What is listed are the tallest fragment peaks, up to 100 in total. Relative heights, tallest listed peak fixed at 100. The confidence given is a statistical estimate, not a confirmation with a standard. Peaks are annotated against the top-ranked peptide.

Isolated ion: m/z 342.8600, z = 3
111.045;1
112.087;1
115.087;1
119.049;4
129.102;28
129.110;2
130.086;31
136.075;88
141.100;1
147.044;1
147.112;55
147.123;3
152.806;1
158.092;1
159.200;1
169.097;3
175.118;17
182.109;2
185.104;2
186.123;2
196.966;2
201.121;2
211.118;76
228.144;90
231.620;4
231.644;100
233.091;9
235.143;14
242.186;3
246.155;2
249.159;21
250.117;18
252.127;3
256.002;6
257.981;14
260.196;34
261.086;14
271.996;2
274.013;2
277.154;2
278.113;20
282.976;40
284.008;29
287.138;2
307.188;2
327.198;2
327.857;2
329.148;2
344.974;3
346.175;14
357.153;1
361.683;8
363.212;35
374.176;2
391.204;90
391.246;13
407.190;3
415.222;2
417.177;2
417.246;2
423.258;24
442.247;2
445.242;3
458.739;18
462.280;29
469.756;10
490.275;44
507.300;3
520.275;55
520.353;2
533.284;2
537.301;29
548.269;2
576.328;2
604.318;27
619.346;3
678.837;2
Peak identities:
- 147.112: y1+
- 260.196: y2+
- 423.258: y3+
- 537.301: y4+
- 228.144: b2+
- 391.204: b3+
- 490.275: b4+
- 604.318: b5+
- 129.102: y1-H2O+
- 130.086: y1-NH3+
- 242.186: y2-H2O+
- 520.275: y4-NH3+
- 619.346: y5-NH3+
- 469.756: y7-NH3++
- 211.118: b2-NH3+
- 374.176: b3-NH3+
- 363.212: a3+
- 462.280: a4+
- 249.159: int. YI-CO
- 250.117: int. NY-CO
- 277.154: int. YI
- 278.113: int. NY
- 533.284: int. RYVN
- 112.087: immonium R-NH3
- 136.075: immonium Y
Candidate: ARYVNYIK
Match confidence: confident
Modifications: none
Formula: C48H75N13O12
Precursor error: -7.4 ppm
Bond coverage: 6 of 7
Protein's organism: Homo sapiens
Observed mass: 1025.558 Da

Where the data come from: Taxon: Homo sapiens. Digest: trypsin. Fragmentation was carried out by HCD.